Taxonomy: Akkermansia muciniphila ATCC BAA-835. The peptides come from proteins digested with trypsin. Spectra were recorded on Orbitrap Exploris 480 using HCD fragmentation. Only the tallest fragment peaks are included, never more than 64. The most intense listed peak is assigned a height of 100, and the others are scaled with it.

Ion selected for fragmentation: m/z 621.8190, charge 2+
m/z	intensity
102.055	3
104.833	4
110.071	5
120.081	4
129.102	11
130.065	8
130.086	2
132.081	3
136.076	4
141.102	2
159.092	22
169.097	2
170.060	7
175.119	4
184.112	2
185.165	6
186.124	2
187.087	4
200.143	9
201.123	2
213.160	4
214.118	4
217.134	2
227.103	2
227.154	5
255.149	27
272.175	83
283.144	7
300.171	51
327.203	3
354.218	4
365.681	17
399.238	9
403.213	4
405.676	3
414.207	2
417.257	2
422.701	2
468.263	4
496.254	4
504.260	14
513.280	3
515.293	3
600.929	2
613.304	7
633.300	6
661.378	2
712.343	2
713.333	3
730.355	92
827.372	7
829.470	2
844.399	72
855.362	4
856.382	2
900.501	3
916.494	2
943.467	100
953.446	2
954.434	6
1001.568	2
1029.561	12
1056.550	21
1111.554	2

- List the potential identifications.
  WLVNPETMPR, 99%

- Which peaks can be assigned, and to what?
  m/z 102.055: immonium E
m/z 159.092: immonium W
m/z 175.119: y1
m/z 185.165: internal LV-28
m/z 186.124: internal VN-28
m/z 213.160: internal LV
m/z 214.118: internal VN
m/z 227.103: internal PE
m/z 255.149: y2-17
m/z 300.171: b2
m/z 327.203: internal LVN
m/z 365.681: y6^2
m/z 399.238: b3
m/z 403.213: y3
m/z 422.701: y7^2
m/z 496.254: b4-17
m/z 504.260: y4
m/z 513.280: b4
m/z 613.304: p-17^2
m/z 633.300: y5
m/z 712.343: y6-18
m/z 713.333: y6-17
m/z 730.355: y6
m/z 827.372: y7-17
m/z 844.399: y7
m/z 943.467: y8
m/z 953.446: b8-18
m/z 954.434: b8-17
m/z 1056.550: y9